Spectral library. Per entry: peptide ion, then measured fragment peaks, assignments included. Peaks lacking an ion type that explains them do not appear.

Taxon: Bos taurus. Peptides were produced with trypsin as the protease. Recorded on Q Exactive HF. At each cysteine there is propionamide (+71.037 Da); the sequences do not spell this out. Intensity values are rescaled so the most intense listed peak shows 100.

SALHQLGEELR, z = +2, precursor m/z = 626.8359
peak(102.055, 11) "immonium E"
peak(110.071, 100) "immonium H"
peak(131.082, 8) "a2"
peak(159.076, 20) "b2"
peak(175.119, 36) "y1"
peak(266.125, 20) "int HQ"
peak(288.203, 63) "y2"
peak(322.187, 15) "int ALH"
peak(379.207, 13) "int LHQ"
peak(381.224, 17) "a4"
peak(409.219, 29) "b4"
peak(491.257, 77) "y8^2"
peak(537.276, 28) "b5"
peak(547.800, 30) "y9^2"
peak(603.312, 56) "y5"
peak(618.322, 23) "precursor-17^2"
peak(650.365, 16) "b6"
peak(716.389, 65) "y6"
peak(826.438, 12) "y7-18"
peak(844.449, 81) "y7"
peak(981.508, 30) "y8"
Estimated confidence: confident

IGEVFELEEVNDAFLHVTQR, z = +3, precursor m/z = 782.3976
peak(171.112, 60) "b2"
peak(175.119, 66) "y1"
peak(272.159, 22) "a3"
peak(286.139, 39) "int GEV"
peak(300.156, 100) "b3"
peak(404.223, 42) "y3"
peak(503.292, 38) "y4"
peak(640.352, 89) "y5"
peak(641.347, 28) "y11-18^2"
peak(650.340, 41) "y11^2"
peak(714.859, 22) "y12^2"
peak(753.437, 51) "y6"
peak(779.383, 43) "y13^2"
peak(835.924, 31) "y14^2"
peak(971.531, 44) "y8"
peak(973.981, 55) "y16^2"
peak(1086.552, 22) "y9"
peak(1200.614, 78) "y10"
Estimated confidence: confident

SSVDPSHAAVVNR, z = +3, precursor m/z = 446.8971
peak(110.072, 37) "immonium H"
peak(112.087, 25) "immonium R-17"
peak(147.076, 40) "a2"
peak(158.092, 34) "y1-17"
peak(175.071, 58) "b2"
peak(175.119, 45) "y1"
peak(383.718, 64) "y7^2"
peak(427.236, 23) "y8^2"
peak(475.761, 100) "y9^2"
peak(487.300, 20) "y4"
peak(533.277, 42) "y10^2"
peak(558.337, 40) "y5"
peak(582.809, 16) "y11^2"
peak(629.371, 70) "y6"
peak(766.440, 15) "y7"
Estimated confidence: confident

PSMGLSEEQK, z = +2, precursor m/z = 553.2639
peak(84.045, 9) "immonium E-18"
peak(84.081, 31) "immonium K-17"
peak(86.097, 27) "immonium L/I"
peak(101.071, 7) "immonium Q"
peak(102.055, 14) "immonium E"
peak(104.053, 28) "immonium M"
peak(129.102, 40) "y1-18"
peak(130.086, 18) "y1-17"
peak(147.113, 41) "y1"
peak(157.097, 72) "a2"
peak(167.081, 29) "b2-18"
peak(185.092, 100) "b2"
peak(258.145, 29) "y2-17"
peak(275.172, 29) "y2"
peak(298.121, 23) "b3-18"
peak(373.152, 17) "b4"
peak(386.204, 9) "y3-18"
peak(404.213, 9) "y3"
peak(620.285, 39) "y5"
peak(733.374, 19) "y6"
peak(790.391, 64) "y7"
peak(921.434, 57) "y8"
peak(1008.471, 65) "y9"
Estimated confidence: confident